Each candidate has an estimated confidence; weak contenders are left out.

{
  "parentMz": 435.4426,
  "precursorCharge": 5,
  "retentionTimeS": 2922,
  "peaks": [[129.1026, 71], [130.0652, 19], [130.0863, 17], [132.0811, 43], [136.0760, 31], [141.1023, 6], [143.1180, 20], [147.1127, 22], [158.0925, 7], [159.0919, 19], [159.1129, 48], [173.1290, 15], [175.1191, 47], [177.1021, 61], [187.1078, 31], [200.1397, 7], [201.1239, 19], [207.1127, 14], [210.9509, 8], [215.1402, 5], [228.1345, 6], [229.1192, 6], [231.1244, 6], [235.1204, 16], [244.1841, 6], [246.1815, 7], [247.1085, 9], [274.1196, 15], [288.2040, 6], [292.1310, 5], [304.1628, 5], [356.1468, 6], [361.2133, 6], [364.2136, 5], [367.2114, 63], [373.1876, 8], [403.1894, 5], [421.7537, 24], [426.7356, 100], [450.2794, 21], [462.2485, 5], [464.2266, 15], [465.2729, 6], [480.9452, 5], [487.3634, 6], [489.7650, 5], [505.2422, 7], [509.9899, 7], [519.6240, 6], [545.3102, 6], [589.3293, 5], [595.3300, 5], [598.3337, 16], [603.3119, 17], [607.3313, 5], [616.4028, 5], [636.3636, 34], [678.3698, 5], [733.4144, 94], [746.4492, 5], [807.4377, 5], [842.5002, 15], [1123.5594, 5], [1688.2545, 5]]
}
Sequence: (cam)-FSVNLDVKHFSPEELKVK
Confidence in the match: favoured, 70%
Fragment ions: [(147.1127, "y1+"), (246.1815, "y2+"), (487.3634, "y4+"), (244.1841, "y4++"), (616.4028, "y5+"), (842.5002, "y7+"), (421.7537, "y7++"), (465.2729, "y8++"), (607.3313, "y10++"), (480.9452, "y12+++"), (292.1310, "b2+"), (505.2422, "b4+"), (129.1026, "y1-H2O+"), (130.0863, "y1-NH3+"), (598.3337, "y10-H2O++"), (274.1196, "b2-H2O+"), (373.1876, "b3-H2O+"), (177.1021, "a1+"), (356.1468, "PEE internal")]

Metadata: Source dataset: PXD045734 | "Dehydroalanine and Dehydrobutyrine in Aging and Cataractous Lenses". The sample originates from Homo sapiens. Recorded for this sample: material: lens fiber cells; extract: urea-insoluble fraction; lens region: outer nucleus. Proteins were subjected to digestion with trypsin. Mass spectrometer Q Exactive, fragmentation HCD.